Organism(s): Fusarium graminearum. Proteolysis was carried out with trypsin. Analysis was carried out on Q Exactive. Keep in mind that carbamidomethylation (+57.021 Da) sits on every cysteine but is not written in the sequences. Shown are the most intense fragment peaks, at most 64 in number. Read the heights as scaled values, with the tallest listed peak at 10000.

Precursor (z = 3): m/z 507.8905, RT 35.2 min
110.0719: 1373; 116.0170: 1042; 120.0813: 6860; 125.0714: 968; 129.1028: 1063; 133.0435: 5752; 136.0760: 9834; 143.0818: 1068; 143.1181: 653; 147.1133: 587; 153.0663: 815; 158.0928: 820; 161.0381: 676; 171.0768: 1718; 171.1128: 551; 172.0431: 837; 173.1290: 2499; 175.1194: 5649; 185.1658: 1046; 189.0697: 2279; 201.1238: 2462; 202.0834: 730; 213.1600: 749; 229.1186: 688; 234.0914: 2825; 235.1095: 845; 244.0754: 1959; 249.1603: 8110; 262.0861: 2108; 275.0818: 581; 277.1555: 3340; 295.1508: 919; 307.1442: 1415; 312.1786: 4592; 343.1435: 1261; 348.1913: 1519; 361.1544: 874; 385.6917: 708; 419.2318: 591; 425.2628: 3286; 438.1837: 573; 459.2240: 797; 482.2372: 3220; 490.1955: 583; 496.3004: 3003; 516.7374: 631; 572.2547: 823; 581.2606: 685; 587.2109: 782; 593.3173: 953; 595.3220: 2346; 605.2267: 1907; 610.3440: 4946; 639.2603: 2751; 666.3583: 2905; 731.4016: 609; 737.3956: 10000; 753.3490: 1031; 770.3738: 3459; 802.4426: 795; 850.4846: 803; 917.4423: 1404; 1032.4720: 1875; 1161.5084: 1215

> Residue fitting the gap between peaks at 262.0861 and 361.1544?
Peak-to-peak difference 99.0683; matches valine (V), residue mass 99.0684.

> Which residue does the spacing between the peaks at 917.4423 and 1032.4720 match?
Taking the difference yields 115.0297, in agreement with aspartate (D), residue mass 115.0269.

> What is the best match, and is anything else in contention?
CTVEDFCNAIHR [99%]

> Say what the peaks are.
110.0719: imm(H)
120.0813: imm(F)
133.0435: a(1)
158.0928: y(1)-NH3
173.1290: int. TV-CO
175.1194: y(1)
201.1238: int. TV
229.1186: int. VE
234.0914: a(2)
244.0754: b(2)-H2O
262.0861: b(2)
275.0818: int. CN
295.1508: y(2)-NH3
312.1786: y(2)
343.1435: b(3)-H2O
361.1544: b(3)
385.6917: y(6)^2
425.2628: y(3)
459.2240: y(7)^2
490.1955: b(4)
496.3004: y(4)
516.7374: y(8)^2
572.2547: y(9)-H2O^2
581.2606: y(9)^2
587.2109: b(5)-H2O
593.3173: y(5)-NH3
605.2267: b(5)
610.3440: y(5)
753.3490: y(6)-NH3
770.3738: y(6)
917.4423: y(7)
1032.4720: y(8)
1161.5084: y(9)

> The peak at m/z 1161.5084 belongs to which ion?
The peak at m/z 1161.5084 is the ion y(9), which here means the last 9 residues (EDFCNAIHR), charge 1+.

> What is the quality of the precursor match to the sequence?
The error is -0.2 ppm, given a calculated m/z of 507.8906.